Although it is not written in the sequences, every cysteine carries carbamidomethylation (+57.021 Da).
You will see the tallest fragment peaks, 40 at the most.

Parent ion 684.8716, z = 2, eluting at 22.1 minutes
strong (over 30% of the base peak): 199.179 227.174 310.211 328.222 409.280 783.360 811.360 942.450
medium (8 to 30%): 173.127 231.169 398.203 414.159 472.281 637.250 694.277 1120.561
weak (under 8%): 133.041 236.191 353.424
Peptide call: LITVPGGSDGPSGVL
Assignment confidence: probable, 90%
Also possible: none
Molecular formula: C60H101N15O21
Error: -0.7 ppm
Bond coverage: 4 of 14
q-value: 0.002
Source protein: Splicing factor 3B subunit 3 (Sf3b3, Q921M3)
Location: 235-249
Organism: Mus musculus
Observed mass: 1367.729 Da
Residues whose order the peaks leave open: P5-G13, V14-L15
Marked peaks: 310.211 [b3-H2O], 328.222 [b3], 942.450 [y11], 227.174 [b2], 409.280 [b4-H2O], 199.179 [a2], 1120.561 [b13-H2O], 414.159 [PGGSD internal], 231.169 [y2]

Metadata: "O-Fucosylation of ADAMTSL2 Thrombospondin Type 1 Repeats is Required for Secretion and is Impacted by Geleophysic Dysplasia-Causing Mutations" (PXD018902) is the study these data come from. The sample was taken from Mus musculus. Sample details: strain: HEK293T (expression host); material: purified recombinant ADAMTSL2-Myc-6xHis protein. Proteins were subjected to digestion with chymotrypsin. Which instrument and fragmentation? Q Exactive and HCD.